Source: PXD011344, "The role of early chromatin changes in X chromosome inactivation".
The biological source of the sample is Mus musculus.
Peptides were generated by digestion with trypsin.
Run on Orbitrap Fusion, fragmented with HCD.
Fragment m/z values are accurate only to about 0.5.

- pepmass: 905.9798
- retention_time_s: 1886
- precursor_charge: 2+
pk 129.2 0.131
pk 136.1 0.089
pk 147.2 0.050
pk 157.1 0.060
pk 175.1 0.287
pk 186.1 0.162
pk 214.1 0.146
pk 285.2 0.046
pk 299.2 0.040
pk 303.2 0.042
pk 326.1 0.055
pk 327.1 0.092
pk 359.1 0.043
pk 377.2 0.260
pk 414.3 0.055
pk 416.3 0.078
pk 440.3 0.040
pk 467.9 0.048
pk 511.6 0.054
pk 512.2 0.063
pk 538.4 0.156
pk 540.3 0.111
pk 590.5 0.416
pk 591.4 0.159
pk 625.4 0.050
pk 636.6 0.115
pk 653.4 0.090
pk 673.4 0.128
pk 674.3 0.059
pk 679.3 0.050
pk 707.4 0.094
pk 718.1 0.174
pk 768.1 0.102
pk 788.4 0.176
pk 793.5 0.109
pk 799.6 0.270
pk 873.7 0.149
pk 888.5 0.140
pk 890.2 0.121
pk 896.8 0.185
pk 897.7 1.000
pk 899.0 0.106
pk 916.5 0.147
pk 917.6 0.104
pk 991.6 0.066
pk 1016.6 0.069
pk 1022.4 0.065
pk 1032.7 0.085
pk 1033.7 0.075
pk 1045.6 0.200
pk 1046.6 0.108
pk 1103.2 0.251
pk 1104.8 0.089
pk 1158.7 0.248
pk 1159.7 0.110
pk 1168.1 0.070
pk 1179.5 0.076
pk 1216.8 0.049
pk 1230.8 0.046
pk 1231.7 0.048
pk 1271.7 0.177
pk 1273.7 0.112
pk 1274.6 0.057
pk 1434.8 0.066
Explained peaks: 129.2 a1, 136.1 Y immonium, 157.1 y1-H2O, 175.1 y1, 538.4 y4, 679.3 a6, 707.4 b6, 896.8 precursor-H2O^2, 991.6 y8, 1016.6 b9, 1104.8 y9, 1216.8 y10-NH3, 1273.7 b11, 1274.6 b11 M+1
Best hit: RSNYGELPVQEHLLR
ID confidence: 90%
Molecular formula: C79H127N25O24; Theoretical neutral mass: 1809.9486 Da; Precursor error: -1.9 ppm; Matched intensity: 18%; Bonds covered: 5 of 14; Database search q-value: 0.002; Protein match: Cytospin-A (Specc1l, Q2KN98); Location: 906-920; Neutral mass: 1809.945 Da